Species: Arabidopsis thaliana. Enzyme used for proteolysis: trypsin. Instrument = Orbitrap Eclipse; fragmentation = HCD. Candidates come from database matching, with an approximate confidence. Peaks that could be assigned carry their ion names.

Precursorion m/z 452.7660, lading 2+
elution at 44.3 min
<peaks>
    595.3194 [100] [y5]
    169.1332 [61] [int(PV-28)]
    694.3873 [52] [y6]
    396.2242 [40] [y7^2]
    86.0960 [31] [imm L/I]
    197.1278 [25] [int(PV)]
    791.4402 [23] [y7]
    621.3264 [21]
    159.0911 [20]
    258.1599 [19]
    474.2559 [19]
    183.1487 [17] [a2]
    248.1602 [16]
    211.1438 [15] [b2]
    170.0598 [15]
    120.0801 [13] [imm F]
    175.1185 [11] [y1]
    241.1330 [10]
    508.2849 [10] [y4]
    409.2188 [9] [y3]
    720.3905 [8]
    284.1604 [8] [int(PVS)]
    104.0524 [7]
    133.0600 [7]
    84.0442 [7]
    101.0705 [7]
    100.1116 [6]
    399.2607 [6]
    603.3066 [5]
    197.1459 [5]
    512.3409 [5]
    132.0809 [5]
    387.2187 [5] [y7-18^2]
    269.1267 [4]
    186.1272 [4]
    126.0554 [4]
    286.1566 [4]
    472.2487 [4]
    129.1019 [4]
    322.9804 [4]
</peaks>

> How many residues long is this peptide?
8 amino acid residues.

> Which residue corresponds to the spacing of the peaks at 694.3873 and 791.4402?
Gap of 97.0529 observed, consistent with residue mass 97.0528 for proline (P).

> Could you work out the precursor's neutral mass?
In daltons, 903.517, from (m/z − 1.00728) × 2.

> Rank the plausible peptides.
#1 LPVSVSFR - 99%